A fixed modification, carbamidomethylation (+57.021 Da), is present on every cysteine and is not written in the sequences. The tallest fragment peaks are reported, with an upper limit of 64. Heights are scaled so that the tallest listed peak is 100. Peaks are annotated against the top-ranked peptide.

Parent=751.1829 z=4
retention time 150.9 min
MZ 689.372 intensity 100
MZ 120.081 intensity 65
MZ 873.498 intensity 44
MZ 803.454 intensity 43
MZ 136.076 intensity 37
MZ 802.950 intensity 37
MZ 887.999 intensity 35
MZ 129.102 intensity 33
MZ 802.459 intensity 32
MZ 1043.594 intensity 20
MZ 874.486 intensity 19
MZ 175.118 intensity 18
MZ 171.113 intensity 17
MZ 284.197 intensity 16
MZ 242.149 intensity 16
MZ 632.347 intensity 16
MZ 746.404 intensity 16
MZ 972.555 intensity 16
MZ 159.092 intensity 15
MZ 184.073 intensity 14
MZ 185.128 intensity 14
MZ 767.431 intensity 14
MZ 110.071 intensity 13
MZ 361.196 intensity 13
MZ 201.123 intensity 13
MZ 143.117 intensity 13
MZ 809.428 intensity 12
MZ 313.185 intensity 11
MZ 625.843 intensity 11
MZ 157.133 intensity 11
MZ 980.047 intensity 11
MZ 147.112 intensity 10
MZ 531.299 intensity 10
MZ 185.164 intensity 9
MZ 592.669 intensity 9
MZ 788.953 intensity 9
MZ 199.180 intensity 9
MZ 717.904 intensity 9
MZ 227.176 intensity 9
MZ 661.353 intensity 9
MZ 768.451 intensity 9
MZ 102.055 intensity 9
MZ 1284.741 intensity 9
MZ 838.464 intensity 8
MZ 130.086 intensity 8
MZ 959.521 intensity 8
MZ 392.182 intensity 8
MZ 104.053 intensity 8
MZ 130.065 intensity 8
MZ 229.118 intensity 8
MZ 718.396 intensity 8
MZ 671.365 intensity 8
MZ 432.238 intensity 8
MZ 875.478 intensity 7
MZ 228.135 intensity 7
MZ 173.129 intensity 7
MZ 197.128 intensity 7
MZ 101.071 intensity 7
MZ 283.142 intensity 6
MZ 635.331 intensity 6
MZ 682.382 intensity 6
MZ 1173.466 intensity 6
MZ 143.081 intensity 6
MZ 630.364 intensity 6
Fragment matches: 175.118 is y1, 361.196 is y2, 432.238 is y3, 531.299 is y4, 632.347 is y5, 689.372 is y6, 802.459 is y7, 873.498 is y8, 972.555 is y9, 1043.594 is y10, 1284.741 is y13, 874.486 is y26^3, 171.113 is b2, 284.197 is b3, 682.382 is b13^2, 767.431 is b15^2, 802.950 is b16^2, 887.999 is b18^2, 980.047 is b20^2, 671.365 is y6-H2O, 143.117 is a2, 143.081 is internal AA, 157.133 is internal AL-CO, 173.129 is internal TV-CO, 185.128 is internal AL, 201.123 is internal TV, 228.135 is internal GVA, 242.149 is internal VAA, 283.142 is internal PGQ, 313.185 is internal AALG, 101.071 is immonium Q, 159.092 is immonium W, 803.454 is b16^2 isotope
Match: LGLPGQPRSTWLGVAALGLAAVALGTVAWR
Confidence: very high, 99%
Formula: C139H225N39O35; Calculated mass: 3000.7025 Da; Precursor error: -0.0 ppm; Explained intensity: 61%; Bonds covered: 18 of 29; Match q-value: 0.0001; Measured neutral mass: 3000.702 Da; Residues whose order the peaks leave open: L1-G2, G5-G13, V14-A15, L19-A20

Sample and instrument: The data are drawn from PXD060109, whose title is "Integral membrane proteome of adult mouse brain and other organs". The sample analysed here came from Mus musculus. Sample details: genotype: wild type; material: kidney; extract: integral membrane fraction (carbonate-extracted); time: adult. Digestion protease: trypsin.